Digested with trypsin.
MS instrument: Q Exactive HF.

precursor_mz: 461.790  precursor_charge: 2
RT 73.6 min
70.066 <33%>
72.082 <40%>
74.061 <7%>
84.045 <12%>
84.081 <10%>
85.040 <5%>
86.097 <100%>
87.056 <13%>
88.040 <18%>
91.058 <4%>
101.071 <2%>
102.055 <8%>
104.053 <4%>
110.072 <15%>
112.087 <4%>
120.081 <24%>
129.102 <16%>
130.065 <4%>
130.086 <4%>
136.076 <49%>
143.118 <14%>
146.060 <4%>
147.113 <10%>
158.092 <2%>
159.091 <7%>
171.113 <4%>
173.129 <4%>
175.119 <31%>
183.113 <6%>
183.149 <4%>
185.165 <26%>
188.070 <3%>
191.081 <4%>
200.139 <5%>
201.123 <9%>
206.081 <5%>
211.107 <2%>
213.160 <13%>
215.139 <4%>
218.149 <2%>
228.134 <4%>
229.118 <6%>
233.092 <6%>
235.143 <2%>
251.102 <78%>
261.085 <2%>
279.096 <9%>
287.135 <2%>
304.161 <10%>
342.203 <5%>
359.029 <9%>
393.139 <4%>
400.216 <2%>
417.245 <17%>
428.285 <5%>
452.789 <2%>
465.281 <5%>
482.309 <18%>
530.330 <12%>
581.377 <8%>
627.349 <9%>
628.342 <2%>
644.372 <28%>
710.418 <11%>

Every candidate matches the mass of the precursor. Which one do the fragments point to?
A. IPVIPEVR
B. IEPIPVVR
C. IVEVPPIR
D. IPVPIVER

C, that is, IVEVPPIR. The b and y ions that match come to 1 for A, 1 for B, 6 for C and 2 for D.

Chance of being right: 95%
What each peak is: y1+ = 175.119; y4+ = 482.309; y5+ = 581.377; y6+ = 710.418; b2+ = 213.160; b3+ = 342.203; y1-NH3+ = 158.092; y4-NH3+ = 465.281; a2+ = 185.165; prec-H2O++ = 452.789; imm. P = 70.066; imm. V = 72.082; imm. E-H2O = 84.045; imm. L/I = 86.097; imm. E = 102.055; imm. R-NH3 = 112.087
Probably co-isolated: DYNLLER/2 at m/z 461.73, with b2+ = 279.096; y2+ = 304.161; b3+ = 393.139; y3+ = 417.245; y4+ = 530.330; y5+ = 644.372